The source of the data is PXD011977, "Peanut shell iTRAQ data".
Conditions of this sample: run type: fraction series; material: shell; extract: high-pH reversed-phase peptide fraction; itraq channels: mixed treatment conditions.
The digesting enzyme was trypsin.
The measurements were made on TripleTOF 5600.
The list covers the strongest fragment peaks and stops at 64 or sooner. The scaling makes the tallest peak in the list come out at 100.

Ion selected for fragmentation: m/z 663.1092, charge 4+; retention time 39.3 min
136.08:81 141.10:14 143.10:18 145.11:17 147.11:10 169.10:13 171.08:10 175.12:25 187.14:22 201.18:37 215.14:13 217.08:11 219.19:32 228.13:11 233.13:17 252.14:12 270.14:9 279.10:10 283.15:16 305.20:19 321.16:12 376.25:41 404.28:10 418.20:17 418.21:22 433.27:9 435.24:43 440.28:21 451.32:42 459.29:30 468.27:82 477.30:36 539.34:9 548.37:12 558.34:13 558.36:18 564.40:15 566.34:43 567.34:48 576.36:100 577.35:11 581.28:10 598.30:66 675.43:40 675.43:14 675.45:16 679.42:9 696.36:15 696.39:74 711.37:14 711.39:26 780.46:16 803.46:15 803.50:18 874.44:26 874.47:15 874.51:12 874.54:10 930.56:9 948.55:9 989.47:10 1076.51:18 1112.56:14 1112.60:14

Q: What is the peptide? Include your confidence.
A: [iTRAQ8plex]-ATVVQASTIFYDTPATLDK[iTRAQ8plex] (confidence 0.99)

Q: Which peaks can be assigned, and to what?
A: 136.08 [Imm-Y], 270.14 [int. TPA], 376.25 [b1], 451.32 [y1], 459.29 [b2-H2O], 477.30 [b2], 548.37 [a3], 558.36 [b3-H2O], 566.34 [y2], 576.36 [b3], 675.43 [b4], 803.50 [b5], 874.54 [b6], 930.56 [y6-H2O]
Probably mixed in: [iTRAQ8plex]-YVELTSDYIYPYR [z=3] - 175.12 [y1], 435.24 [y3], 598.30 [y4], 696.39 [b3], 989.47 [y7]